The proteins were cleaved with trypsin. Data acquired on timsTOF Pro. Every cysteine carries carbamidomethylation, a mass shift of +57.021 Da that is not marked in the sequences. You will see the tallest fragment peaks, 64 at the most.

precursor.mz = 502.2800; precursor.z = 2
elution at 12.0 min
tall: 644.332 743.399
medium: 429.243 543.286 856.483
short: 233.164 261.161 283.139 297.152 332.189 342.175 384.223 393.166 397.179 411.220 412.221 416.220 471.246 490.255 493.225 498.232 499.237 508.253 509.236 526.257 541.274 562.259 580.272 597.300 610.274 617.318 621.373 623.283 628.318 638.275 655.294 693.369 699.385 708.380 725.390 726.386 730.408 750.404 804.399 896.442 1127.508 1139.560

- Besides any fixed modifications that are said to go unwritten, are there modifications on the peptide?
  None.

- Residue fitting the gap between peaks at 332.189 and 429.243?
  Gap 97.054: proline (P), residue mass 97.053.

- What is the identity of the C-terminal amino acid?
  Lysine (K)

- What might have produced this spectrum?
  FIVTNPNAK
How sure: 0.99
Alternative assignments: none

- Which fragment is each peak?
  233.164 -> a2; 261.161 -> b2; 283.139 -> internal PNA; 332.189 -> y3; 397.179 -> internal NPNA; 412.221 -> y4-17; 429.243 -> y4; 526.257 -> y5-17; 543.286 -> y5; 644.332 -> y6; 725.390 -> y7-18; 743.399 -> y7; 856.483 -> y8